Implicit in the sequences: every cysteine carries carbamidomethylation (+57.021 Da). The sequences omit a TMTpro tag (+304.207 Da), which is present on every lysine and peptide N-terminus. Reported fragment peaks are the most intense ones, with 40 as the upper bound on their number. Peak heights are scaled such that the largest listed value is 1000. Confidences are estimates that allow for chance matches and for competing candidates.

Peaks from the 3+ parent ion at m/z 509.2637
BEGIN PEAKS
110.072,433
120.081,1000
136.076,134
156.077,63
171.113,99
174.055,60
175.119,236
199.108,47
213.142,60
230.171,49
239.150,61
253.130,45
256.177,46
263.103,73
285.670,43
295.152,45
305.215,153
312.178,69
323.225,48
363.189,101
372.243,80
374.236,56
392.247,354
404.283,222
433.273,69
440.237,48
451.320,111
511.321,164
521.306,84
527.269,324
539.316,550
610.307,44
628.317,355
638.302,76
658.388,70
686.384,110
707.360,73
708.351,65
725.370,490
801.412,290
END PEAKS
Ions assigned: 175.12 (y1) | 312.18 (y2) | 440.24 (y3) | 527.27 (y4) | 628.32 (y5) | 725.37 (y6) | 363.19 (y6(2+)) | 392.25 (b1) | 539.32 (b2) | 686.38 (b3) | 801.41 (b4) | 295.15 (y2-NH3) | 610.31 (y5-H2O) | 707.36 (y6-H2O) | 521.31 (b2-H2O) | 511.32 (a2) | 658.39 (a3) | 171.11 (int(PT-CO)) | 199.11 (int(PT)) | 263.10 (int(FD)) | 110.07 (immonium H) | 120.08 (immonium F) | 305.22 (whole tag)
Best hit: SFFDPTSQHR
How sure: 99%
Monoisotopic mass: 1524.7646 Da | Mass error: +3.1 ppm | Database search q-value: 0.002 | Protein: Zinc finger C3HC-type protein 1 (ZC3HC1, Q86WB0) | Location: 417-426 | Precursor neutral mass: 1524.769 Da | Stretches of unproven order: none

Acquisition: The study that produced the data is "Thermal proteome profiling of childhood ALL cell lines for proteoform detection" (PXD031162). Sampled organism(s): Homo sapiens. Sample details: material: cells; health: childhood B cell precursor acute lymphoblastic leukemia; extract: soluble protein after heat treatment; fraction: 55. The protease used was trypsin. Peptides were fragmented with HCD and the spectra were recorded on Q Exactive HF.